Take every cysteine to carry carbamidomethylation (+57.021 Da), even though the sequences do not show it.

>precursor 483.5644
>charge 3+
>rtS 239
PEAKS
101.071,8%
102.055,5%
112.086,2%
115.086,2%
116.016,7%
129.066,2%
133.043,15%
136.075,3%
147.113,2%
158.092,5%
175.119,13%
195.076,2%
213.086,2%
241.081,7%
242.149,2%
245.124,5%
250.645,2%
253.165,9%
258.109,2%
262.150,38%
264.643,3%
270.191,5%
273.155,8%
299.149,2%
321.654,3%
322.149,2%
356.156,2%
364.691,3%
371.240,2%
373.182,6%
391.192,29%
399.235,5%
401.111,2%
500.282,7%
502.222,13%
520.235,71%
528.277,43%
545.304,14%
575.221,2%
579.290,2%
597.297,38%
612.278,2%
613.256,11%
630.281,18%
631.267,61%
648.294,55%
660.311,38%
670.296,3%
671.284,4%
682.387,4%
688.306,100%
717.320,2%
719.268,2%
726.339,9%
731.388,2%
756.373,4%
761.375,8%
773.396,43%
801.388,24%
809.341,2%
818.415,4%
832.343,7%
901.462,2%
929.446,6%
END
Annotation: imm. Q (101.071); imm. E (102.055); imm. R-NH3 (112.086); imm. C(cam) (133.043); y1-NH3 (158.092); y1 (175.119); internal LQ (242.149); y2-NH3 (245.124); b2-NH3 (253.165); internal QE (258.109); y2 (262.150); b4^2 (264.643); b2 (270.191); a3 (371.240); y3-H2O (373.182); y3 (391.192); b3 (399.235); a4 (500.282); y4-H2O (502.222); y4 (520.235); b4 (528.277); internal REEC (575.221); y5-H2O (630.281); y5-NH3 (631.267); y5 (648.294); a5 (660.311); b5-H2O (670.296); b5-NH3 (671.284); b5 (688.306); y6 (761.375); a6 (773.396); b6 (801.388); b7 (929.446)
Candidate: LREECLQEESR
Reliability: very strong
Modifications: only the fixed ones | Elemental formula: C57H97N19O23S | Error: -0.8 ppm | Matched intensity: 81% | Bonds covered: 9 of 10 | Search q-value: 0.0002 | Order taken from the database: L1-R2

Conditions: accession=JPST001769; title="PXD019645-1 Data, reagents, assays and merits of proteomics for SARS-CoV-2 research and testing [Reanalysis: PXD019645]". The protein sample was treated with trypsin for digestion. Recorded on Orbitrap Fusion Lumos.